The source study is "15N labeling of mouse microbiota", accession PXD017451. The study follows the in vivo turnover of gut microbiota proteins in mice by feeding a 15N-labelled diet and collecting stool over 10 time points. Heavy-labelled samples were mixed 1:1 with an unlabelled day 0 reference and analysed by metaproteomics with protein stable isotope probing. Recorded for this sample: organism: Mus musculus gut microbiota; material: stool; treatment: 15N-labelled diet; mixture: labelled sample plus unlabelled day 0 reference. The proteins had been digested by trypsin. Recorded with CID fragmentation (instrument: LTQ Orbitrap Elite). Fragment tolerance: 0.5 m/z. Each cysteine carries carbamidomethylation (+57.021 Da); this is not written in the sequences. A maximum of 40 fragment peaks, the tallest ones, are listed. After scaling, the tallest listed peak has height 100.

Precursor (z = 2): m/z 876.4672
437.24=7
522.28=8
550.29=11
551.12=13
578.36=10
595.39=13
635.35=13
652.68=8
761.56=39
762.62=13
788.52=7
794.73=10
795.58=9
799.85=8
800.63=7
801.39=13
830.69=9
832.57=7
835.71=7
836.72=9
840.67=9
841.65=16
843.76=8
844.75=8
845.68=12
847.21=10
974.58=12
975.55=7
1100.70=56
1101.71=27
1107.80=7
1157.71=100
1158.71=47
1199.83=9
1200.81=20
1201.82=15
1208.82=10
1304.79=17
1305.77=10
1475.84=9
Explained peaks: 761.56 y_7, 1100.70 y_10 +PEI, 551.12 y_10^2+, 1157.71 y_11 +G, 1304.79 y_12 +F, 1475.84 y_14 +GN, 595.39 b_5, 578.36 b_5-17, 635.35 b_6-17, 974.58 b_9-17, 762.62 y_7 isotope, 975.55 b_9-17 isotope, 1101.71 y_10 isotope, 1158.71 y_11 isotope, 1305.77 y_12 isotope
Sequence: YLGNFGPEISETLLAK
Probability: 90%
Chemical formula: C81H126N18O25
Calculated monoisotopic mass: 1750.9142 Da
Share of listed intensity explained: 61%
Bonds covered: 5 of 15
Observed mass: 1750.920 Da
Cleavage: one end was not made by the enzyme
Order not shown by the fragments: Y1-L2, G3-N4, P7-I9, S10-K16